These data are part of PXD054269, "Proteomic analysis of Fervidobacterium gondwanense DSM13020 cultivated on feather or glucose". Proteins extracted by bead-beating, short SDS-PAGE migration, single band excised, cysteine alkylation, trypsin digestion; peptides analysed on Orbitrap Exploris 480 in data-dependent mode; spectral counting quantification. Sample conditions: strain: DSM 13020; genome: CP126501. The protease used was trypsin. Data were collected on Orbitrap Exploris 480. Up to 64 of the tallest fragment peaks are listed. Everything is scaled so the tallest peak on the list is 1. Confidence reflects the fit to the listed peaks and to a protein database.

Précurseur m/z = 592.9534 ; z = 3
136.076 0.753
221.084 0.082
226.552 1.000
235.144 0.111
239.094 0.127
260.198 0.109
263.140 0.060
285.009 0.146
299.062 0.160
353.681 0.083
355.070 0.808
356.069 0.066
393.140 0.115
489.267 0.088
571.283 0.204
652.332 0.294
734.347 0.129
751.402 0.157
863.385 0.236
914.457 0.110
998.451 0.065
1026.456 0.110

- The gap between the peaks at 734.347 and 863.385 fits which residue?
  Taking the difference yields 129.038, in agreement with glutamate (E), residue mass 129.043.

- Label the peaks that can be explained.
  260.198 y2, 489.267 y4, 652.332 y5, 751.402 y6, 914.457 y7, 571.283 b5, 734.347 b6, 863.385 b7, 1026.456 b8, 235.144 int. YV-CO, 263.140 int. YV, 393.140 int. YND, 136.076 imm. Y

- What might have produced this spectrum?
  LREGDYEYVYNDIK (99%)

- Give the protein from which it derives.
  Deoxyribose-phosphate aldolase (deoC, A0A1M7RTX6), residues 126 to 139.

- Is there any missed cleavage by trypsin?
  Yes: after R2 (1 in all).

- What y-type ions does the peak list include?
  y2, y4, y5, y6 and y7.

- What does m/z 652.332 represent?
  The ion y5 accounts for m/z 652.332: the last 5 residues (YNDIK), charge 1+.